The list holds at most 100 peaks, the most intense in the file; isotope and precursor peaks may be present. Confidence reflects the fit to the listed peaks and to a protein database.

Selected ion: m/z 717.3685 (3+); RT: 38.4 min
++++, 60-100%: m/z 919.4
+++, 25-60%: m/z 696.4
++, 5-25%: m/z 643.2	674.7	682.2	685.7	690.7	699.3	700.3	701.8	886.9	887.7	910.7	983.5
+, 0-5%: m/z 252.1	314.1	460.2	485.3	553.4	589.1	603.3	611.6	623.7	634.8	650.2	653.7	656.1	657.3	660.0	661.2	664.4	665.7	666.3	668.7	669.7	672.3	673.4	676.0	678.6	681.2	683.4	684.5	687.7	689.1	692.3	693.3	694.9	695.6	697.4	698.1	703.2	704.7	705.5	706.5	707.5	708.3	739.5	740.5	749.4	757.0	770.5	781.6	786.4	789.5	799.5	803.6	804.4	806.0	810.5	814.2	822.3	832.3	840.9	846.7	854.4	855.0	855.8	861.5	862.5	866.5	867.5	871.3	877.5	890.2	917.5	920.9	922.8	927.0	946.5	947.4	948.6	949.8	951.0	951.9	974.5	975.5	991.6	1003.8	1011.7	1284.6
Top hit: KK(+57.02)PLNIDYM(+15.99)GEDQLREK
Estimated probability: 0.40
Not ruled out: K(+57.02)KPLNIDYM(+15.99)GEDQLREK (confidence 0.20); (+57.02)-KKPLNIDYM(+15.99)GEDQLREK (confidence 0.10)
Localization is not certain.
Precursor neutral mass: 2149.084 Da
Fragment matches for the first candidate: 314.1 [b2] | 643.2 [y10++] | 673.4 [y5] | 674.7 [y16+++] | 682.2 [b11++] | 700.3 [y11++] | 739.5 [b12++] | 866.5 [b7] | 867.5 [b7 M+1] | 919.4 [y15++] | 974.5 [y8]

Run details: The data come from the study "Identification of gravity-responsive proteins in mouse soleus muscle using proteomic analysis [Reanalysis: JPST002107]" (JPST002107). The sample was sourced from Mus musculus. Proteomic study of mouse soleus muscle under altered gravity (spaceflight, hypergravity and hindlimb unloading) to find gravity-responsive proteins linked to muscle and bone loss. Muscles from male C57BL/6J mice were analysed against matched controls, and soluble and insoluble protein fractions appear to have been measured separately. Sample conditions: strain: C57BL/6J; material: soleus muscle; treatment: hypergravity. The peptides come from proteins digested with trypsin. The instrument in this experiment was LTQ Orbitrap Elite. Expect fragment mass errors of up to 0.5 m/z.